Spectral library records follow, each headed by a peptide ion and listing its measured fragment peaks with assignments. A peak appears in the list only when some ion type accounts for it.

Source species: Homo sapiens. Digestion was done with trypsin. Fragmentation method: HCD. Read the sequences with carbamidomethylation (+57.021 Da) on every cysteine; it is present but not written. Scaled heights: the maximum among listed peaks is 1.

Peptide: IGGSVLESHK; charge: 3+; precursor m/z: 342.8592
110.072, 0.185 [imm H]
129.103, 0.100 [y1-H2O]
130.087, 0.079 [y1-NH3]
147.114, 0.104 [y1]
159.114, 0.253 [internal-SV-CO]
171.114, 0.078 [b2]
184.073, 0.167 [internal-GGS-H2O]
185.166, 0.099 [internal-VL-CO]
187.109, 0.072 [internal-SV]
197.105, 0.051 [internal-SH-CO]
202.084, 0.219 [internal-GGS]
207.089, 0.040 [internal-SH-H2O]
213.161, 0.048 [internal-VL]
225.100, 0.390 [internal-SH]
266.163, 0.249 [y2-H2O]
284.174, 0.180 [y2]
297.158, 0.105 [b4-H2O]
301.152, 0.145 [internal-GGSV]
307.171, 0.040 [y5++]
315.168, 0.047 [b4]
336.133, 0.191 [internal-ESH-H2O]
353.195, 0.130 [y3-H2O]
354.143, 0.199 [internal-ESH]
371.206, 0.433 [y3]
386.242, 0.110 [a5]
396.227, 0.119 [b5-H2O]
414.238, 0.046 [b5]
467.228, 0.125 [internal-LESH]
482.239, 0.354 [y4-H2O]
500.250, 0.521 [y4]
595.324, 0.207 [y5-H2O]
613.335, 1.000 [y5]
694.394, 0.038 [y6-H2O]
712.403, 0.158 [y6]
799.435, 0.048 [y7]
Conf.: 99%